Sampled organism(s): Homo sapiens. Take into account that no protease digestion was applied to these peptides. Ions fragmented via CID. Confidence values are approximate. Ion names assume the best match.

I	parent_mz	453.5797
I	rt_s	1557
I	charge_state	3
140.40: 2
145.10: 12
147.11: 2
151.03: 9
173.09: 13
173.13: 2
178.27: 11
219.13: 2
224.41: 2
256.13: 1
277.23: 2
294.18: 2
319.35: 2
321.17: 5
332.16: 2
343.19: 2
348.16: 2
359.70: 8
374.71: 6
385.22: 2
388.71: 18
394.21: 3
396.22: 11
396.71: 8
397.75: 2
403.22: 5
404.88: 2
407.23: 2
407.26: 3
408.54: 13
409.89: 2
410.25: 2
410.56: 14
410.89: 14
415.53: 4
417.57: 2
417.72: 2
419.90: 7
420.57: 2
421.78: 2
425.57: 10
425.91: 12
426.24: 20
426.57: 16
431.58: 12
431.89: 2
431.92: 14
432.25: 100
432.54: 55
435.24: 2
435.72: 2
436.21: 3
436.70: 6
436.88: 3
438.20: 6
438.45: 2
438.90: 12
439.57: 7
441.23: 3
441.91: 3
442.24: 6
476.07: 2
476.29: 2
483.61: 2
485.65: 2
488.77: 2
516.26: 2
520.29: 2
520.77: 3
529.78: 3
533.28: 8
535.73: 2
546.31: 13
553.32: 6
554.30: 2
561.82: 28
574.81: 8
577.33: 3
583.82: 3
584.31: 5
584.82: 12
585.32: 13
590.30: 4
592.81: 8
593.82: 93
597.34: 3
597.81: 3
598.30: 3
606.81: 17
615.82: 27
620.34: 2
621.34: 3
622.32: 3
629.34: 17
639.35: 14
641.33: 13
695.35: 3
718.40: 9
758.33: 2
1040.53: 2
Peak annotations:
prec-CH4SO^3: 432.25
y9^2: 593.82
y9-CH4SO^2: 561.82
y10^2: 629.34
b10^2: 606.81
y5: 641.33
b2: 173.09
int FRNK: 546.31
y9-NH3^2: 585.32
y9-H2O^2: 584.82
a2: 145.10
y9^3: 396.22
b6: 718.40
b9^2: 533.28
b6^2: 359.70
y10^3: 419.90
y7^2: 442.24
y5^2: 321.17
b7^2: 403.22
b5: 590.30
b7-H2O^2: 394.21
b10-NH3^2: 598.30
y3: 407.26
y10-CH4SO^2: 597.34
y5-CH4SO: 577.33
b10-H2O^2: 597.81
y4: 554.30
y10-H2O^2: 620.34
int SM(+15.99)L: 348.16
y8^2: 520.29
y2: 294.18
y1: 147.11
y6^2: 385.22
Candidate sequences:
1. TAFRNKSM(+15.99)LFK [firm]
Formula: C61H99N17O16S | Monoisotopic mass: 1357.7176 Da | Matched intensity: 50% | Bonds covered: 10 of 10 | Species: Homo sapiens | Neutral mass: 1357.717 Da | Order taken from the database: none